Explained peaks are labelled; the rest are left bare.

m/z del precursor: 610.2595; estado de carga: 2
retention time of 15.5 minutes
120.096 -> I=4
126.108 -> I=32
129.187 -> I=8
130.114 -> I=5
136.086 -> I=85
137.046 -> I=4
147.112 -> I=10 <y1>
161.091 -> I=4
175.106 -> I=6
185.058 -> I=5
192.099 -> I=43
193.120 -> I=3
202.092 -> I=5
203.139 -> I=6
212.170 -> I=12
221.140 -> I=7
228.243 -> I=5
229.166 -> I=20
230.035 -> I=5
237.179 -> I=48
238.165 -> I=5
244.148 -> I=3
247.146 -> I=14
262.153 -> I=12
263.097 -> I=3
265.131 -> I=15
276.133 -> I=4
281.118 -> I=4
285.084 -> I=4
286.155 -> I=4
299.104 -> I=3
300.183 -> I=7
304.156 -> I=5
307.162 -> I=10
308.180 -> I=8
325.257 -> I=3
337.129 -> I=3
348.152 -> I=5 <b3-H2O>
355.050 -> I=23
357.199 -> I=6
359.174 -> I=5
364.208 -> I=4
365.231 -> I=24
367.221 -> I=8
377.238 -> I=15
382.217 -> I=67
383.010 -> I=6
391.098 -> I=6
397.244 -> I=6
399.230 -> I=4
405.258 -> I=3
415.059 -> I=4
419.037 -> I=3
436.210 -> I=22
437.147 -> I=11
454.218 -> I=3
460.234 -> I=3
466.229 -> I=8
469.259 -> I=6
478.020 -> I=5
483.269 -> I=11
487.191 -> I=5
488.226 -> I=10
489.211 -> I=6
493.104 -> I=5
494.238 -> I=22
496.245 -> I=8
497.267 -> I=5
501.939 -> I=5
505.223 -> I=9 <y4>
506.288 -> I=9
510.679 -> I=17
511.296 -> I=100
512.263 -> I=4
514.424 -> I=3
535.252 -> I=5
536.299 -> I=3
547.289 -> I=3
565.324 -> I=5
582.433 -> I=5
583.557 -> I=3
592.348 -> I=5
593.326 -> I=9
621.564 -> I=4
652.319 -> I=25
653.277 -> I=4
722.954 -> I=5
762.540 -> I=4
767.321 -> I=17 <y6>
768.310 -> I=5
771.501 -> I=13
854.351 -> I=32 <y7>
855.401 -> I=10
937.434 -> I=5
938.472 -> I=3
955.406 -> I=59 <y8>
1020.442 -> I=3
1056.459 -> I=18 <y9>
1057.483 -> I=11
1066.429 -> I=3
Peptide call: YTTSDFQDDK [near certain]
Theoretical neutral mass: 1218.5041 Da | Precursor error: +0.3 ppm | Intensity explained: 13% | Bond coverage: 6 of 9 | Taxon: Mus musculus

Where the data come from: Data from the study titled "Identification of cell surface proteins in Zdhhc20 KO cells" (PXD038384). The specimen is from Mus musculus. Recorded for this sample: material: pancreatic cancer cells; genotype: wild type (parental); extract: cell surface biotinylation enrichment. Proteins were cut into peptides with trypsin. Spectra from Orbitrap Fusion Lumos, fragmentation method HCD.